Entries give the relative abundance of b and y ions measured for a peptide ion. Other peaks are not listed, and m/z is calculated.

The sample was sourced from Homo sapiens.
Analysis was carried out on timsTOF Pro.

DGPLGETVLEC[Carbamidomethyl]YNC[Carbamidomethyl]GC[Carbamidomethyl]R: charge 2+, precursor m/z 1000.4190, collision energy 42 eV
270.108 39 b3+
392.171 80 y3+
440.214 46 b5+
569.257 58 b6+
666.245 37 y5+
670.304 41 b7+
769.373 39 b8+
829.308 100 y6+
882.457 26 b9+
989.339 66 y7+
1011.499 19 b10+
1118.381 67 y8+
1231.465 36 y9+
1330.534 26 y10+
1431.581 52 y11+
1560.624 11 y12+

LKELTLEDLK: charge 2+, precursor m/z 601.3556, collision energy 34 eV
242.186 100 b2+
260.197 35 y2+
371.229 65 b3+
375.224 44 y3+
484.313 28 b4+
504.266 35 y4+
585.361 32 b5+
617.350 28 y5+
698.445 38 b6+
718.398 9 y6+
831.482 33 y7+
942.514 46 b8+
960.525 66 y8+
1088.620 31 y9+

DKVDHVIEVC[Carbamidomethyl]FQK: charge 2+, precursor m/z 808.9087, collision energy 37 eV
343.198 44 b3+
422.240 25 y3+
582.270 47 y4+
595.283 55 b5+
681.339 53 y5+
694.352 45 b6+
807.436 50 b7+
810.381 62 y6+
923.466 100 y7+
936.479 30 b8+
1035.547 19 b9+
1159.593 28 y9+
1195.578 26 b10+
1470.705 23 b12+

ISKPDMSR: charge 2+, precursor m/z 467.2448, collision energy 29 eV
393.191 38 y3+
508.218 9 y4+
605.271 100 y5+
733.366 23 y6+
820.398 26 y7+

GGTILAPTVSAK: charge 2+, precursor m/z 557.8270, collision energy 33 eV
305.182 38 y3+
505.298 47 y5+
602.351 100 y6+
673.388 58 y7+
786.472 26 y8+
899.556 38 y9+

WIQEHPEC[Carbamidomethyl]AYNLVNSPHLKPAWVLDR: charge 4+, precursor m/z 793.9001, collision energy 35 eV
300.171 59 b2+
403.230 41 y3+
428.229 70 b3+
502.298 39 y4+
540.732 64 b8++
557.272 43 b4+
576.251 69 b9++
617.856 57 y10++
657.782 39 b10++
688.378 40 y5+
694.331 39 b5+
709.899 48 y12++
714.804 72 b11++
766.920 60 y13++
771.346 53 b12++
816.454 82 y14++
856.468 37 y7+
872.996 100 y15++
930.018 46 y16++
984.562 15 y8+
1097.647 28 y9+
1127.083 41 y19++
1151.494 48 b9+
1331.758 34 y11+
1541.684 24 b12+

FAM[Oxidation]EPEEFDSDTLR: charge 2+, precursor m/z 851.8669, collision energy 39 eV
219.113 43 b2+
366.148 62 b3+
389.251 24 y3+
495.191 67 b4+
504.278 6 y4+
591.310 28 y5+
706.337 72 y6+
721.286 13 b6+
850.329 26 b7+
853.405 56 y7+
982.448 37 y8+
997.397 13 b8+
1111.490 18 y9+
1112.424 10 b9+
1208.543 100 y10+
1337.586 29 y11+
1484.621 21 y12+